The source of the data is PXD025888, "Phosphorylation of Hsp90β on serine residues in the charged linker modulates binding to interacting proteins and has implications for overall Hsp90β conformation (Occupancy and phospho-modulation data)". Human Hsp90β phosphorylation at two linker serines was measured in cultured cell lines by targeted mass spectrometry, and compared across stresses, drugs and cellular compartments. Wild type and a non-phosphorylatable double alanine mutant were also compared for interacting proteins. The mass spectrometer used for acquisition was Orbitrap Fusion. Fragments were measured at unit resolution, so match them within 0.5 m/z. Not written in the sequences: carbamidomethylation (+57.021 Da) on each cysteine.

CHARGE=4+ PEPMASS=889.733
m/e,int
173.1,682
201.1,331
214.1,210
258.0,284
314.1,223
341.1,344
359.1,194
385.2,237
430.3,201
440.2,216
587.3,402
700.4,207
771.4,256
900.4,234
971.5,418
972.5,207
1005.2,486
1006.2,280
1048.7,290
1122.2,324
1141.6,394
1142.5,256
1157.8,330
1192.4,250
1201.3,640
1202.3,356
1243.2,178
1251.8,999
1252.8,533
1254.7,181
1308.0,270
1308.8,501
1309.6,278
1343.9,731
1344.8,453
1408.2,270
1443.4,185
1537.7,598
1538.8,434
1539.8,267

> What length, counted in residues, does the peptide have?
Number of residues: 34.

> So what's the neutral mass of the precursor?
Neutral mass = 4 × (m/z − 1.00728) = 3554.903 Da.

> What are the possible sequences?
SLTGVVNAQALTSAFSPHTK(+8)PWIGLAEALGTLMR(+10)
How sure: high, 99%

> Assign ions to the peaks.
- y23(2+), 1251.8
- y25(2+), 1343.9
- a2, 173.1
- y22(2+), 1201.3
- y14, 1537.7
- y18(2+), 1005.2
- y14 M+1, 1538.8
- y9, 971.5
- y5, 587.3
- y11, 1141.6
- b4-18, 341.1
- b2, 201.1
- y21(2+), 1157.8
- y20(2+), 1122.2
- y19(2+), 1048.7
- y24(2+), 1308.0
- y26(2+), 1408.2
- y7, 771.4
- y11 M+1, 1142.5
- y22-18(2+), 1192.4
- y8, 900.4
- b5-18, 440.2
- y6, 700.4
- y9 M+1, 972.5
- a5, 430.3
- b4, 359.1
- y27(2+), 1443.4
- y12, 1254.7
- y23-17(2+) or y23-18(2+), 1243.2

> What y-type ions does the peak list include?
y5, y6, y7, y8, y9, y11, y12, y14, y18, y19, y20, y21, y22, y23, y24, y25, y26 and y27.